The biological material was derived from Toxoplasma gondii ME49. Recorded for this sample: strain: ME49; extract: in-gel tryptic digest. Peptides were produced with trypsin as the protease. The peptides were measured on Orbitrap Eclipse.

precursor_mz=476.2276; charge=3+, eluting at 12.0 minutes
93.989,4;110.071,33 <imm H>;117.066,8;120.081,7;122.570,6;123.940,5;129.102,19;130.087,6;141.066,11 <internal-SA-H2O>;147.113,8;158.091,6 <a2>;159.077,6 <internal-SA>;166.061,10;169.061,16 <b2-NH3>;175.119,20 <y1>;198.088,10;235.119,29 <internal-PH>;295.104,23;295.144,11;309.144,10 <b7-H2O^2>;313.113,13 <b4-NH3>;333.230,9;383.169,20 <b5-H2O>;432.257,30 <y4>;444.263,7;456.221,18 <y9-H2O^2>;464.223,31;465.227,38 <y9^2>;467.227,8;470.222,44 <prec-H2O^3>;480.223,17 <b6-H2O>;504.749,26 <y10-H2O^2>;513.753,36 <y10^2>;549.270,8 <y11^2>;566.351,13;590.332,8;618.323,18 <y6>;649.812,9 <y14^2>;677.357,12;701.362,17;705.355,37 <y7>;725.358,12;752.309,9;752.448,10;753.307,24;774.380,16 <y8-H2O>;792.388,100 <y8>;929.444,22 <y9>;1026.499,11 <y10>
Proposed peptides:
1. QGGSAPHSSGEGSLR, 0.99
PTMs: none
Elemental formula: C56H91N21O23
Precursor mass error: +0.9 ppm
Organism: Toxoplasma gondii
Order taken from the database: G2-S4, G10-E11, G12-L14